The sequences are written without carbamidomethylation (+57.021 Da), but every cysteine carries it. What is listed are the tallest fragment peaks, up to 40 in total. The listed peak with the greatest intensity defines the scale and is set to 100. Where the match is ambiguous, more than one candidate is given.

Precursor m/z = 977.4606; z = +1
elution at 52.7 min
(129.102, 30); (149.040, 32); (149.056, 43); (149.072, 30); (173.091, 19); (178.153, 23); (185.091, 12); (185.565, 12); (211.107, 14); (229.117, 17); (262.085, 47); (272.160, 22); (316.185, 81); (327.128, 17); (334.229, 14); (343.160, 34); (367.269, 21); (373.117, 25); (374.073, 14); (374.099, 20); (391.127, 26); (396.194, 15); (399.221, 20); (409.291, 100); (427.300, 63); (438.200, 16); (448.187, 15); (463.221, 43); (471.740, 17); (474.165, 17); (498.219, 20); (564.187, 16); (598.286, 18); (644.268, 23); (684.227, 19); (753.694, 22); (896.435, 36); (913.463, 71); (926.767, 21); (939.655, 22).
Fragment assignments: 173.091 (b2) | 272.160 (b3) | 316.185 (y3) | 399.221 (y4-CH4SO) | 463.221 (y4) | 498.219 (b5-NH3) | 598.286 (b6-CH4SO) | 644.268 (b6-H2O) | 913.463 (precursor-CH4SO)
Top candidate: TAVENM[+15.9949]PSL
Probability: 0.98
Alternatives: nothing close
Modifications: oxidation on M6; Mass error: -0.2 ppm; Bond coverage: 4 of 8; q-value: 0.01; Organism: Homo sapiens

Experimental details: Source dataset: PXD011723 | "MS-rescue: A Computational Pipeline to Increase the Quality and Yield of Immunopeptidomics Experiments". Sample organism: Homo sapiens. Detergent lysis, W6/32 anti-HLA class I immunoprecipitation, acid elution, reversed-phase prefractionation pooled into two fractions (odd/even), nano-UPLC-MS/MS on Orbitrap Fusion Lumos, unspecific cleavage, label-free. Which protease was used? None; the peptides were measured undigested. Acquired on Orbitrap Fusion Lumos.